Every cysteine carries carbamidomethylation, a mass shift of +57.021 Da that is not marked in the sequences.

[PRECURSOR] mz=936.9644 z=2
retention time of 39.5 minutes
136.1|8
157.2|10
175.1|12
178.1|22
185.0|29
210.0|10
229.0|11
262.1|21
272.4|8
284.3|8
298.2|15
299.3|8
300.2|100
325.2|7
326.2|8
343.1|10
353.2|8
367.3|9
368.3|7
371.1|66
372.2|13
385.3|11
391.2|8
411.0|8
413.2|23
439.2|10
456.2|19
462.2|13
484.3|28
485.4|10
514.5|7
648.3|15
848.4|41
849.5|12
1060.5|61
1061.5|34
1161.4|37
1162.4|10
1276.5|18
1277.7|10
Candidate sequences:
  ADLALIDTPDAESVAESR	confident, 99%
Formula: C78H129N21O32
Monoisotopic mass: 1871.9113 Da
Precursor error: +1.6 ppm
Protein match: Multiple PDZ domain protein (Mpdz, O55164)
Species: Rattus norvegicus
Neutral mass: 1871.914 Da
Residues the ladder does not order: A1-L3, P9-D10, A11-E12, S13-V14
Peak identities: 300.2 -> b3 | 371.1 -> b4 | 1060.5 -> y10 | 848.4 -> y8 | 1161.4 -> y11 | 1061.5 -> y10 M+1 | 484.3 -> b5 | 262.1 -> y2 | 456.2 -> a5 | 1276.5 -> y12 | 648.3 -> y6 | 372.2 -> b4 M+1 | 462.2 -> y4 | 175.1 -> y1 | 849.5 -> y8 M+1 | 1277.7 -> y12 M+1 | 343.1 -> a4 | 485.4 -> b5 M+1 | 1162.4 -> y11 M+1 | 391.2 -> y3 | 353.2 -> b4-H2O

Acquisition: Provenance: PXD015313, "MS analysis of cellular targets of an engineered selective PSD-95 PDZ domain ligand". Sample from Rattus norvegicus. Experimental condition: strain: Sprague-Dawley; material: brain lysate pull-down; extract: streptavidin pull-down, in-gel tryptic digest. Proteins were proteolysed with trypsin. Tandem mass spectra were obtained on Orbitrap Fusion Lumos by means of HCD fragmentation. Fragments were measured at unit resolution, so match them within 0.5 m/z.